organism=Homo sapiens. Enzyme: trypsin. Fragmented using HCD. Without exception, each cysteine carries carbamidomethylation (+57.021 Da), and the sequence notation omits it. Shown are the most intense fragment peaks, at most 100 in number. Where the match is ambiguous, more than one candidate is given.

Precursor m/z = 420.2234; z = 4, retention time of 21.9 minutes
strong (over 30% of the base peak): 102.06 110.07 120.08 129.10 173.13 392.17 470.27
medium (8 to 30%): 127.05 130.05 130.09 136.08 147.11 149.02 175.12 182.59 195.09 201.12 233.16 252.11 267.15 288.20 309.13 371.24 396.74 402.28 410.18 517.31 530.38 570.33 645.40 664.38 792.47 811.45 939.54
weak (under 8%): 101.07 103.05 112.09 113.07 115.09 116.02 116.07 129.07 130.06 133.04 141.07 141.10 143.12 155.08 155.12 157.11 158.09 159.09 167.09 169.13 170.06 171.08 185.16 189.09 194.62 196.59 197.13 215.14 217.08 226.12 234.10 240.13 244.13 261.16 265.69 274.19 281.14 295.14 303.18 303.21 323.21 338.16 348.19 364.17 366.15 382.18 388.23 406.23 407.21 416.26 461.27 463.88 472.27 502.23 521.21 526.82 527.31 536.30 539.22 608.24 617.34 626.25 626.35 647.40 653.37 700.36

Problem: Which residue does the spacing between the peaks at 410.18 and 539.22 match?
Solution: Delta = 129.04; match: glutamate (E) (residue mass 129.04).

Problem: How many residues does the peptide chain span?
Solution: Residues: 15.

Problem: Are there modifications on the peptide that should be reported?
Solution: No reportable modification.

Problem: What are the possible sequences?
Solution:
- HGGGTESLFFDKVRK [99%]

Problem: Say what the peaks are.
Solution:
102.06  imm(E)
110.07  imm(H)
112.09  imm(R-NH3)
120.08  imm(F)
129.10  y1-H2O
130.09  y1-NH3
147.11  y1
167.09  a2
173.13  internal SL-CO
189.09  internal ES-CO
195.09  b2
196.59  b5-H2O^2
201.12  internal SL
217.08  internal ES
233.16  internal LF-CO
234.10  b3-H2O
244.13  internal DK
252.11  b3
261.16  internal LF
265.69  y4^2
267.15  internal FF-CO
281.14  a4
295.14  internal FF
303.21  y2
309.13  b4
323.21  y5^2
348.19  internal SLF
382.18  a5
392.17  b5-H2O
396.74  y6^2
402.28  y3
410.18  b5
461.27  y7-H2O^2
470.27  y7^2
521.21  b6-H2O
526.82  y8^2
530.38  y4
539.22  b6
570.33  y9^2
608.24  b7-H2O
626.25  b7
645.40  y5
792.47  y6
939.54  y7